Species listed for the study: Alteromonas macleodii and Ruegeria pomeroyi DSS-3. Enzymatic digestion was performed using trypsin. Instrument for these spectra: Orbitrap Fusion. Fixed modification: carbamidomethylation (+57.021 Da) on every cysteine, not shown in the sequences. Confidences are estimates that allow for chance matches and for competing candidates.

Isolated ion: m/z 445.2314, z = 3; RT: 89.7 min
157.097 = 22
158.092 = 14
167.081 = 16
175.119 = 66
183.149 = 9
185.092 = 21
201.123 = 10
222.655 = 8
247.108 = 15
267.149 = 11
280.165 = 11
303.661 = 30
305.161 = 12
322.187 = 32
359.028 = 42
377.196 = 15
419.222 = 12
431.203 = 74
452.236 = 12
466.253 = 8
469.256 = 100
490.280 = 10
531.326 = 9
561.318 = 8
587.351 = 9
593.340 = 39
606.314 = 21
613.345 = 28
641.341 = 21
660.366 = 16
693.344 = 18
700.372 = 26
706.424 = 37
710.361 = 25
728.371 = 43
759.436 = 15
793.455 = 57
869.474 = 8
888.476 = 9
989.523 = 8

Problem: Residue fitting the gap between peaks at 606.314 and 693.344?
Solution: Gap: 87.030 | Match: serine (S) | Residue mass: 87.032

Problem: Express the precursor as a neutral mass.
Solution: Evaluating 3 × (m/z − 1.00728) gives 1332.672 Da.

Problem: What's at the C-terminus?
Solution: Residue: arginine (R).

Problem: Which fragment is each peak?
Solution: y_1 (175.119), y_2 (322.187), y_3 (469.256), y_4 (606.314), y_4^2 (303.661), y_5 (693.344), b_3 (431.203), b_5 (641.341), b_6 (728.371), y_1-NH3 (158.092), y_2-NH3 (305.161), b_6-H2O (710.361), a_2 (247.108), a_5 (613.345), a_6 (700.372), internal LS (201.123)

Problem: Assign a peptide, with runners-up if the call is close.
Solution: [Gln->pyro-Glu]-QYRPLSHFFR
Certainty: 0.99
Likely co-fragmented peptide: VGGMTEVEVKER, 3+, precursor 445.23. Ions: b_2 (157.097), y_4 (531.326), y_5 (660.366), y_6 (759.436), y_7 (888.476), y_8 (989.523)